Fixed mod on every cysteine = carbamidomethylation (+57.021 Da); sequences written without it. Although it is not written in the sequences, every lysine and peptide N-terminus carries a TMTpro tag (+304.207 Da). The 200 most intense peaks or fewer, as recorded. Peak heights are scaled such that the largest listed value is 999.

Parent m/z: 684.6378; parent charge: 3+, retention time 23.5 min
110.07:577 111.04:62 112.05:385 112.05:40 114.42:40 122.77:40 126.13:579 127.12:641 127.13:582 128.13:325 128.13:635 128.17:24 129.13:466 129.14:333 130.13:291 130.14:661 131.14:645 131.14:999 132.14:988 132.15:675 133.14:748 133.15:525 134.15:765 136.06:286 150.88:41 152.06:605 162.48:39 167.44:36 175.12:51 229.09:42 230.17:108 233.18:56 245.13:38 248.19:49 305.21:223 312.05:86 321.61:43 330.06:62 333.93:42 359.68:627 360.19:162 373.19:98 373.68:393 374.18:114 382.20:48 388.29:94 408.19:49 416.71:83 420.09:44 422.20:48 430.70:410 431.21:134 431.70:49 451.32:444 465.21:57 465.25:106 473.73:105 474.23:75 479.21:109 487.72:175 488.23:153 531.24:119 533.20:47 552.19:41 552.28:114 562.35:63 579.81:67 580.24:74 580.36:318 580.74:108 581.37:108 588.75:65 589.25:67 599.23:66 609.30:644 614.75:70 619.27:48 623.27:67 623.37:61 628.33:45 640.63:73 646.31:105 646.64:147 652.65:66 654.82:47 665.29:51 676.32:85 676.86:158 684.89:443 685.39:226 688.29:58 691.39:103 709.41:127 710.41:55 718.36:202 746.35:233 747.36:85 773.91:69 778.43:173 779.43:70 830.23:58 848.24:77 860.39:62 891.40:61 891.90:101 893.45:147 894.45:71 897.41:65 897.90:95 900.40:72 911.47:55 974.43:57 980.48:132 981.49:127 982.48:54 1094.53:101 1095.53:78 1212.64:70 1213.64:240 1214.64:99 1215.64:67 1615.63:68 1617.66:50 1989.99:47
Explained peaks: 110.07 imm H, 126.13 tag reporter, 127.12 tag reporter, 127.13 tag reporter, 128.13 tag reporter, 128.13 tag reporter, 129.13 tag reporter, 129.14 tag reporter, 130.13 tag reporter, 130.14 tag reporter, 131.14 tag reporter, 131.14 tag reporter, 132.14 tag reporter, 132.15 tag reporter, 133.14 tag reporter, 133.15 tag reporter, 134.15 tag reporter, 229.09 int NN, 305.21 intact tag, 373.68 b4 2+, 374.18 b4 2+ isotope, 430.70 b5 2+, 431.21 b5 2+ isotope, 431.70 b5 2+ 2nd isotope, 451.32 y1, 465.25 b1, 479.21 b6-NH3 2+, 487.72 b6 2+, 488.23 b6 2+ isotope, 531.24 b7 2+, 552.28 b2, 562.35 y2-H2O, 580.24 b8-NH3 2+, 580.36 y2, 581.37 y2 isotope, 588.75 b8 2+, 589.25 b8 2+ isotope, 609.30 b3, 623.27 b9-H3PO4 2+, 691.39 y3-H2O, 709.41 y3, 710.41 y3 isotope, 718.36 a4, 746.35 b4, 747.36 b4 isotope, 778.43 y4-H3PO4, 779.43 y4-H3PO4 isotope, 860.39 b5, 893.45 y5-H3PO4, 894.45 y5-H3PO4 isotope, 974.43 b6, 980.48 y6-H3PO4, 981.49 y6-H3PO4 isotope, 982.48 y6-H3PO4 2nd isotope, 1094.53 y7-H3PO4, 1095.53 y7-H3PO4 isotope
Candidate: CSGHNNSDS[+79.9663]EEK
Estimated probability: 99%
PTMs: phosphorylation on S9; Precursor error: +0.2 ppm; Intensity explained: 70%; Bond coverage: 11 of 11; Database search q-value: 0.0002; Species: Homo sapiens; Observed mass: 2050.892 Da

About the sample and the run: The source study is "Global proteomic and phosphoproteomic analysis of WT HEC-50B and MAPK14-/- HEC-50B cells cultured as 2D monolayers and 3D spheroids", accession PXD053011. In terms of species, the sample is from Homo sapiens. Sample conditions: strain: HEC-50B; material: cells; time: 12 days culture; extract: phosphopeptides (Fe-NTA enrichment); mixed conditions: wild type and MAPK14 knockout, 2D monolayer and 3D spheroid; fraction: 1. The proteins were cleaved with trypsin. Acquired on Orbitrap Exploris 480 with HCD.